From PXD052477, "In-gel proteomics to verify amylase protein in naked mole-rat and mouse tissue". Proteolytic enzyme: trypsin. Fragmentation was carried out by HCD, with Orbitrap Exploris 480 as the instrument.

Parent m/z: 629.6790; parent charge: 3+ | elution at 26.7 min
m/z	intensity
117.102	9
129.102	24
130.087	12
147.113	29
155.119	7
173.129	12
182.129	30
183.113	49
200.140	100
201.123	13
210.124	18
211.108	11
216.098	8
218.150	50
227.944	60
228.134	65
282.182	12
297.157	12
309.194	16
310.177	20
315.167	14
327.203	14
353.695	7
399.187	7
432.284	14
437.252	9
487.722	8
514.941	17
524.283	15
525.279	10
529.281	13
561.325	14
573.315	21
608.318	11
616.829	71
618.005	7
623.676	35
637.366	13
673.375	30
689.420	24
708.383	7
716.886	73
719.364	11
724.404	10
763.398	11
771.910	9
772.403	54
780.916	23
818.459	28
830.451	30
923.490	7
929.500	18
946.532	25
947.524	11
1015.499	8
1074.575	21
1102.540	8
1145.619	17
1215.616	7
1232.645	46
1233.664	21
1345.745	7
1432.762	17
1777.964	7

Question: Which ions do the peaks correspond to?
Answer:
- 200.140: a2
- 716.886: y13(2+)
- 616.829: y11(2+)
- 228.134: b2
- 772.403: y14-NH3(2+)
- 218.150: y2
- 1232.645: y11
- 623.676: parent-H2O(3+)
- 673.375: y12(2+)
- 830.451: y15(2+)
- 147.113: y1
- 818.459: y7
- 129.102: y1-H2O
- 689.420: y6
- 780.916: y14(2+)
- 573.315: y10(2+)
- 1074.575: y9
- 310.177: b3-NH3
- 210.124: b2-H2O
- 929.500: y8-NH3
- 1145.619: y10
- 1432.762: y13
- 309.194: b3-H2O
- 524.283: b5-H2O
- 432.284: y4
- 315.167: int. VQS
- 561.325: y5
- 327.203: b3
- 201.123: y2-NH3
- 529.281: y9-NH3(2+)
- 637.366: b6-H2O
- 130.087: y1-NH3
- 297.157: int. VQS-H2O
- 211.108: b2-NH3
- 608.318: y11-NH3(2+)
- 724.404: b7-H2O
- 771.910: y14-H2O(2+)
- 437.252: b4-H2O
- 216.098: int. QS
- 1345.745: y12
- 1215.616: y11-NH3
- 923.490: b9-H2O

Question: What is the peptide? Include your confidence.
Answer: QVVQSISAQQEKETIAK (prob. 99%)

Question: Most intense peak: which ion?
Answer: The m/z 200.140 peak is a2, meaning the first 2 residues (QV), charge 1+, minus CO.